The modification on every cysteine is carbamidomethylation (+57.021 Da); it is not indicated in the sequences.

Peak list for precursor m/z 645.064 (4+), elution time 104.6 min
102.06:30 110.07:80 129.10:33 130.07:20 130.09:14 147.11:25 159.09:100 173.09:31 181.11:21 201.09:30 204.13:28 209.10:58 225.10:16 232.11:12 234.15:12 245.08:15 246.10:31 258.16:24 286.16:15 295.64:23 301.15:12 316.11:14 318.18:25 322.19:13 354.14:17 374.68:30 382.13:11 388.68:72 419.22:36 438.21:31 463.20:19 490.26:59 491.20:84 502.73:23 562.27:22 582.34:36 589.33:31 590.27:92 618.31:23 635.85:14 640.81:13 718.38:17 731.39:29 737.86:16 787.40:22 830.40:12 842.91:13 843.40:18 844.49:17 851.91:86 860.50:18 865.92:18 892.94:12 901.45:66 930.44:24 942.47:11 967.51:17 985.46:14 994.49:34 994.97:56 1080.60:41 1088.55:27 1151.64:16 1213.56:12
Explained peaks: {"147.11": "y1", "204.13": "y2", "318.18": "y3", "419.22": "y4", "490.26": "y5", "589.33": "y6", "718.38": "y7", "737.86": "y14(2+)", "787.40": "y15(2+)", "851.91": "y16(2+)", "901.45": "y17(2+)", "994.49": "y18(2+)", "225.10": "b2", "354.14": "b3", "491.20": "b4", "246.10": "b4(2+)", "590.27": "b5", "295.64": "b5(2+)", "388.68": "b6(2+)", "438.21": "b7(2+)", "502.73": "b8(2+)", "830.40": "b14(2+)", "865.92": "b15(2+)", "930.44": "b16(2+)", "129.10": "y1-18", "130.09": "y1-17", "301.15": "y3-17", "842.91": "y16-18(2+)", "843.40": "y16-17(2+)", "892.94": "y17-17(2+)", "463.20": "a4", "562.27": "a5", "640.81": "p-17(4+)", "173.09": "internal AT", "201.09": "internal EA", "258.16": "internal VW-28", "286.16": "internal VW", "102.06": "immonium E", "110.07": "immonium H", "159.09": "immonium W"}
Ranking: {"HSEHVWVEVVRDGEAEEVATNGK": "firm"}
Mods: none | Formula: C110H169N33O39 | Calculated mass: 2576.2255 Da | Share of listed intensity explained: 72% | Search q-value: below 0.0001 | Species: Homo sapiens | Measured neutral mass: 2576.227 Da

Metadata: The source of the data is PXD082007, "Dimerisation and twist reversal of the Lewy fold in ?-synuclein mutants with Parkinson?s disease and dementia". Sampled organism(s): Homo sapiens. Sample details: material: brain; extract: sarkosyl-insoluble fraction; clinical group: Parkinson's disease; method: label-free LC-MS/MS, Q Exactive Plus. The sample was digested using trypsin. Fragmentation type: HCD.